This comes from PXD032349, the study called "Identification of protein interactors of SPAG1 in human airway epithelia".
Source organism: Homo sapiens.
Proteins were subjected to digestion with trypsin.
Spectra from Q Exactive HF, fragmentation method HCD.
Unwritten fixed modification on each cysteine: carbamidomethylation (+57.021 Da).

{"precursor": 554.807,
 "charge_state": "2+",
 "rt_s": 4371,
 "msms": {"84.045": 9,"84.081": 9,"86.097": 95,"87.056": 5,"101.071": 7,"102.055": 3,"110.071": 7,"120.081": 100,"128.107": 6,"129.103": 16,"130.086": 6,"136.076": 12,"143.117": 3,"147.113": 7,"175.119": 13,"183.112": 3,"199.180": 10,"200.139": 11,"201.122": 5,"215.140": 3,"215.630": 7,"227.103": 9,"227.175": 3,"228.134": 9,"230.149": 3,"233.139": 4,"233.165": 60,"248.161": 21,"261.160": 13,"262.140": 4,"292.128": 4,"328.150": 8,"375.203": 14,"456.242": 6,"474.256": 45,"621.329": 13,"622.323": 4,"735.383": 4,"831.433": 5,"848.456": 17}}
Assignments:
147.113,y1
248.161,y2
474.256,y4
621.329,y5
848.456,y7
261.160,b2
375.203,b3
129.103,y1-H2O
130.086,y1-NH3
230.149,y2-H2O
456.242,y4-H2O
831.433,y7-NH3
233.165,a2
200.139,int(IN-CO)
227.103,int(PE)
228.134,int(IN)
328.150,int(PET)
84.045,imm E-H2O
84.081,imm K-NH3
86.097,imm L/I
87.056,imm N
102.055,imm E
120.081,imm F
Putative peptide: FINLFPETK [99%]
Molecular formula: C54H81N11O14 | Explained intensity: 83% | Backbone bonds with an ion: 6 of 8 | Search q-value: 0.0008 | Precursor neutral mass: 1107.599 Da | Residues the ladder does not order: F1-I2, P6-E7